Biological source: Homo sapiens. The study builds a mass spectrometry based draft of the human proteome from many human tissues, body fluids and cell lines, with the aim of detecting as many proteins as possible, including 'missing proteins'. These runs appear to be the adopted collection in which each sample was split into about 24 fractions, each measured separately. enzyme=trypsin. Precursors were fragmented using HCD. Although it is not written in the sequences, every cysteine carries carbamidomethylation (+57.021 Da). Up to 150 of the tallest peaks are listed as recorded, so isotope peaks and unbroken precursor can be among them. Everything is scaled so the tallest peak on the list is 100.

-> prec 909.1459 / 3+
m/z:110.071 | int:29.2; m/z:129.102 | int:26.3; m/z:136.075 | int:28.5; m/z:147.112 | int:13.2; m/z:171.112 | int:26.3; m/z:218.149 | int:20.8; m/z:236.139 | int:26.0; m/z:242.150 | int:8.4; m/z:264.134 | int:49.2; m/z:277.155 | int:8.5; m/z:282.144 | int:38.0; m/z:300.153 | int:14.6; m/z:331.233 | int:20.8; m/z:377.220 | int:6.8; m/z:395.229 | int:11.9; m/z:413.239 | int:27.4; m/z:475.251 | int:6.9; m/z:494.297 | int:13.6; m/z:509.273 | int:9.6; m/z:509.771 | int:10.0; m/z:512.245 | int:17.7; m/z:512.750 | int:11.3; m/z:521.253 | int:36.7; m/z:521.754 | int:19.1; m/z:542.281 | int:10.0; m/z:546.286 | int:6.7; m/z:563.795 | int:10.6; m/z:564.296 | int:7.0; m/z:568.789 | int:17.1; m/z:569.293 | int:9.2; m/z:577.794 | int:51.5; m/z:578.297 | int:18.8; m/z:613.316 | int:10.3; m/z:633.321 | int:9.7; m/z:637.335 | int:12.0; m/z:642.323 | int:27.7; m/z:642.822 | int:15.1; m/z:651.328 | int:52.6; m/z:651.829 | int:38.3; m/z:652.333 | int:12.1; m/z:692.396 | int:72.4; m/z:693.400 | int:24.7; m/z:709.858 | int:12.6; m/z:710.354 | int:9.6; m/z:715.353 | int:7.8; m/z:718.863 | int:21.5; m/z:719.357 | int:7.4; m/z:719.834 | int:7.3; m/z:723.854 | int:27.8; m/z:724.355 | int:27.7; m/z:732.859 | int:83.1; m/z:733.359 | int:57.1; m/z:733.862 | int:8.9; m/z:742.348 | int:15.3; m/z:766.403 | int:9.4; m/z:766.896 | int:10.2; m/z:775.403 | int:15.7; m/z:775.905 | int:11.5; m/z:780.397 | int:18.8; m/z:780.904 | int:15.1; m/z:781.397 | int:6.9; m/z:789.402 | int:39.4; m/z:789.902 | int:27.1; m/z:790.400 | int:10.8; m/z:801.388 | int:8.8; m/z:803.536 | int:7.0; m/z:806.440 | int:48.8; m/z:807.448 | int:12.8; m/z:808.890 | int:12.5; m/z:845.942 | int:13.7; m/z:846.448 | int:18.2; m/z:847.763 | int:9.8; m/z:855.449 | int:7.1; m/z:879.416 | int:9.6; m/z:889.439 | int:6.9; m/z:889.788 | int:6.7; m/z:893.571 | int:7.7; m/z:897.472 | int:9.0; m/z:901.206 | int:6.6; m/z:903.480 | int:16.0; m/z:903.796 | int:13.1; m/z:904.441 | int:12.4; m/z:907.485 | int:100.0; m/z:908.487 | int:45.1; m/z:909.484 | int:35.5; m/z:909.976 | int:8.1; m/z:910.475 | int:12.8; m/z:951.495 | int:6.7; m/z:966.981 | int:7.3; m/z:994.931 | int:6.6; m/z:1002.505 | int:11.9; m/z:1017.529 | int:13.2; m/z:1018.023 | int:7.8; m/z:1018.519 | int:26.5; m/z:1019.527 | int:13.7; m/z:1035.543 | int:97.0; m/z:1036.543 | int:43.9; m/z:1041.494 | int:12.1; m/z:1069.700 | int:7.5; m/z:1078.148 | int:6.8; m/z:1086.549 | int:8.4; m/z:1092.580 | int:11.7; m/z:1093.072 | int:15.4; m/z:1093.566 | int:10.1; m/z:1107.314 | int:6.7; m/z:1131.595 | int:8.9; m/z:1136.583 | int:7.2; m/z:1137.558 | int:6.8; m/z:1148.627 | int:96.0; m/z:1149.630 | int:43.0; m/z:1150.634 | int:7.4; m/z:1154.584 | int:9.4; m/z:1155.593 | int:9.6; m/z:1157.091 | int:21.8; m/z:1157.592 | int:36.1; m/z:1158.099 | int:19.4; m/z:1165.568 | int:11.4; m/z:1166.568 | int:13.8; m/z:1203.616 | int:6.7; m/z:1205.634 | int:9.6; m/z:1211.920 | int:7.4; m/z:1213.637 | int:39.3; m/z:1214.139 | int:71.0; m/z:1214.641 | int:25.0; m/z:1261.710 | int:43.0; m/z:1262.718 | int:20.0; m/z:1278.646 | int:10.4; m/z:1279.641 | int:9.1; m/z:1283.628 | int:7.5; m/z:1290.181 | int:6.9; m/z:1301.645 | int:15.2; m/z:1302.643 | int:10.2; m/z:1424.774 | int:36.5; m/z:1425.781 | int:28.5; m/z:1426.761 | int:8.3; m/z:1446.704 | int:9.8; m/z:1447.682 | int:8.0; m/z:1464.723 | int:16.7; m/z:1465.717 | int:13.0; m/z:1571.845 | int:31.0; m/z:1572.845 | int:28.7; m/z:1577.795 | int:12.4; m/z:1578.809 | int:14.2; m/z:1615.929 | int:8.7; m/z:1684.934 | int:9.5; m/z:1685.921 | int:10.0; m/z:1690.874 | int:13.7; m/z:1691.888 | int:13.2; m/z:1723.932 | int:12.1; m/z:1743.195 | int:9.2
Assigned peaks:
110.071  immonium H
129.102  y1-H2O+
136.075  immonium Y
147.112  y1+
218.149  y2+
242.150  LQ internal
277.155  YL internal
282.144  b2-H2O+
300.153  b2+
331.233  y3+
395.229  b3-H2O+
413.239  b3+
475.251  PTYL internal
494.297  y4+
509.273  y9-H2O++
509.771  y9-H2O++ iso1
512.245  b8-H2O++
512.750  b8-H2O++ iso1
521.253  b8++
521.754  b8++ iso1
542.281  b4+
568.789  b9-H2O++
569.293  b9-H2O++ iso1
577.794  b9++
578.297  b9++ iso1
613.316  b5+
642.323  b10-H2O++
642.822  b10-H2O++ iso1
651.328  b10++
651.829  b10++ iso1
652.333  b10++ iso2
692.396  y6+
693.400  y6+ iso1
723.854  b11-H2O++
724.355  b11-H2O++ iso1
732.859  b11++
733.359  b11++ iso1
733.862  b11++ iso2
780.397  b12-H2O++
780.904  b12-H2O++ iso1
789.402  b12++
789.902  b12++ iso1
790.400  b12++ iso2
806.440  y7+
807.448  y7+ iso1
845.942  b13++
846.448  b13++ iso1
904.441  b7+
907.485  y8+
908.487  y8+ iso1
909.484  y8+ iso2
951.495  b15-H2O++
1018.519  y9-NH3+
1019.527  y9-NH3+ iso1
1035.543  y9+
1036.543  y9+ iso1
1041.494  b8+
1092.580  y18++
1131.595  y10-NH3+
1137.558  b9-NH3+
1148.627  y10+
1149.630  y10+ iso1
1150.634  y10+ iso2
1154.584  b9+
1155.593  b9+ iso1
1157.091  y19++
1157.592  y19++ iso1
1158.099  y19++ iso2
1213.637  y20++
1214.139  y20++ iso1
1214.641  y20++ iso2
1261.710  y11+
1262.718  y11+ iso1
1283.628  b10-H2O+
1301.645  b10+
1302.643  b10+ iso1
1424.774  y12+
1425.781  y12+ iso1
1446.704  b11-H2O+
1447.682  b11-NH3+
1464.723  b11+
1465.717  b11+ iso1
1571.845  y13+
1572.845  y13+ iso1
1577.795  b12+
1578.809  b12+ iso1
1684.934  y14+
1690.874  b13+
1691.888  b13+ iso1
Candidate sequences:
1. [Acetyl]-EKLEAYQHLFYLLQTNPTYLAK (0.99)
Modifications: acetylation on the N-terminus | Precursor neutral mass: 2724.416 Da | Order not shown by the fragments: E1-K2, Y6-Q7, P17-T18